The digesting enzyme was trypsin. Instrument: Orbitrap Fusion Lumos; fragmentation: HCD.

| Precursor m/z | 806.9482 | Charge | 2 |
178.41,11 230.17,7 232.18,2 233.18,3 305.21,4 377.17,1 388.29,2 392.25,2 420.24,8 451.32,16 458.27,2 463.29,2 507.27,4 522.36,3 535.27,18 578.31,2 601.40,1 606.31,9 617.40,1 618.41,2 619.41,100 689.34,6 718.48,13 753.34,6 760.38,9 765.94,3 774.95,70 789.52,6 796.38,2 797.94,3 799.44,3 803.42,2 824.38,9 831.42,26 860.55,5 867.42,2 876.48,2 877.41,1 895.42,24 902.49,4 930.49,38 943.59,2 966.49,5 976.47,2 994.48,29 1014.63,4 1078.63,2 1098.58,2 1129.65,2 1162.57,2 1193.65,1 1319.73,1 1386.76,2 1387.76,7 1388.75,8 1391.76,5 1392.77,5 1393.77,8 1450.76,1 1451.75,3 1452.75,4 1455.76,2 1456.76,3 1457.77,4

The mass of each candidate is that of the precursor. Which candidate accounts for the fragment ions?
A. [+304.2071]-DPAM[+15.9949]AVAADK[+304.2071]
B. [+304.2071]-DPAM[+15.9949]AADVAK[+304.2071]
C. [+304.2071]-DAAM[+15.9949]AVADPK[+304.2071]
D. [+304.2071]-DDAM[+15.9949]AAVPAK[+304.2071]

Final answer: D, [+304.2071]-DDAM[+15.9949]AAVPAK[+304.2071]. For the b and y ions, the match counts are 4 for A, 5 for B, 4 for C and 16 for D.

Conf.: secure, 99%
Annotation:
451.32: y1 +K[+304.2071]
522.36: y2 +A
619.41: y3 +P
718.48: y4 +V
789.52: y5 +A
860.55: y6 +A
1078.63: y8 +AM[+15.9949]
1193.65: y9 +D
420.24: b1 +[+304.2071]-D
535.27: b2 +D
606.31: b3 +A
753.34: b4 +M[+15.9949]
824.38: b5 +A
895.42: b6 +A
994.48: b7 +V
1162.57: b9 +PA
601.40: y3-H2O
943.59: y7-CH4SO
1014.63: y8-CH4SO
1129.65: y9-CH4SO
689.34: b4-CH4SO
760.38: b5-CH4SO
831.42: b6-CH4SO
877.41: b6-H2O
930.49: b7-CH4SO
976.47: b7-H2O
1098.58: b9-CH4SO
392.25: a1
507.27: a2
578.31: a3
796.38: a5
867.42: a6
966.49: a7
774.95: precursor-CH4SO++
797.94: precursor-H2O++
305.21: cleaved tag